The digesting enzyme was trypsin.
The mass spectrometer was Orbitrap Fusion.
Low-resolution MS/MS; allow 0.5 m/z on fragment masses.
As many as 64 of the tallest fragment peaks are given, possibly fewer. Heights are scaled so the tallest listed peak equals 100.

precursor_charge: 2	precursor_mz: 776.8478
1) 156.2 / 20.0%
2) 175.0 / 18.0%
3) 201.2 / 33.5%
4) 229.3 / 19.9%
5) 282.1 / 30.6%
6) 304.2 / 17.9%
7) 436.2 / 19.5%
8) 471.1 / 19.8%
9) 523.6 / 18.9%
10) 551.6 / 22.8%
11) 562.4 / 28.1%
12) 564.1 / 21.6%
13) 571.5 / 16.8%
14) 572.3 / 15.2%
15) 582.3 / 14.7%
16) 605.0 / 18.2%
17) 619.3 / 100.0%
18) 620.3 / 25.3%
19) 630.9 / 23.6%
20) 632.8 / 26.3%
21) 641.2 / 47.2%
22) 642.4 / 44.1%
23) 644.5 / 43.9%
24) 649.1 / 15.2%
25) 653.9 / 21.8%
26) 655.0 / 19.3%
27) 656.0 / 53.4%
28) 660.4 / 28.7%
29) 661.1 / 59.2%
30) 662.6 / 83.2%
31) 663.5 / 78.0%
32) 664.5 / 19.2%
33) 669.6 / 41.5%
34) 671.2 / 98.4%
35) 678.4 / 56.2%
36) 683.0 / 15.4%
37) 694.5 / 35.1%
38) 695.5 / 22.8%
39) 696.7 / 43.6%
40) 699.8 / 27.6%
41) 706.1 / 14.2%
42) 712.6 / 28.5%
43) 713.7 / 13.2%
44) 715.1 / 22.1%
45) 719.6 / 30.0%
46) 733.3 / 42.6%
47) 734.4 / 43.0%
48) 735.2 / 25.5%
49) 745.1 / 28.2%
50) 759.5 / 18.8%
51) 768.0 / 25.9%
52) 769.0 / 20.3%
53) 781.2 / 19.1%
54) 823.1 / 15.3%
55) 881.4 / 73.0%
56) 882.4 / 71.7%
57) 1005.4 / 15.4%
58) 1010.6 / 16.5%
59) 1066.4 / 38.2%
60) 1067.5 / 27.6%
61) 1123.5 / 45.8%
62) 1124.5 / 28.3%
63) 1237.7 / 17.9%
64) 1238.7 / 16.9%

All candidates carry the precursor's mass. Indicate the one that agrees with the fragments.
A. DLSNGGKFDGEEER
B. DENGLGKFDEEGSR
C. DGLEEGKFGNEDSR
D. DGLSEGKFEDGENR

A
Tally of matched b and y ions: 12 for A, 3 for B, 3 for C and 3 for D.

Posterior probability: 0.99
Assignments: 175.0 -> y1; 201.2 -> a2; 229.3 -> b2; 304.2 -> y2; 562.4 -> y4 or y10^2; 619.3 -> y5; 620.3 -> y5+i; 719.6 -> y13^2; 734.4 -> y6; 735.2 -> y6+i; 768.0 -> parent-H2O^2; 881.4 -> y7; 1066.4 -> y9; 1067.5 -> y9+i; 1123.5 -> y10; 1124.5 -> y10+i; 1237.7 -> y11; 1238.7 -> y11+i